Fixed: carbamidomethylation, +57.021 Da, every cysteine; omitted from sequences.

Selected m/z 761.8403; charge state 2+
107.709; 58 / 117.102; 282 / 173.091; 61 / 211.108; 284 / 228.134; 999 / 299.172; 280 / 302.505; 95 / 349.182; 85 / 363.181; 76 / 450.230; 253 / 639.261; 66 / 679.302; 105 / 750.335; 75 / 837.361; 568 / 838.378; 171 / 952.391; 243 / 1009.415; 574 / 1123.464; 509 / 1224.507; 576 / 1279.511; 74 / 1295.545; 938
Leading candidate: VQATNGDSANDTSSR
Estimated probability: 99%
Molecular formula: C57H95N21O28; Mass error: +0.3 ppm; Explained intensity: 88%; Protein match: Adenylosuccinate synthetase (100116750, A0A7M7G2D9); Observed mass: 1521.666 Da
Peak labels: 173.091 (int(AT)) | 211.108 (b_2-NH3) | 228.134 (b_2) | 299.172 (b_3) | 349.182 (y_3) | 450.230 (y_4) | 639.261 (y_13-H2O(2+)) | 679.302 (y_6) | 750.335 (y_7) | 837.361 (y_8) | 952.391 (y_9) | 1009.415 (y_10) | 1123.464 (y_11) | 1224.507 (y_12) | 1295.545 (y_13)

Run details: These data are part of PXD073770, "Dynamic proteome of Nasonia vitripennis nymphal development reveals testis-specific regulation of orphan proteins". Organism of origin: Nasonia vitripennis. The digestion used trypsin. The mass spectrometer was Q Exactive HF.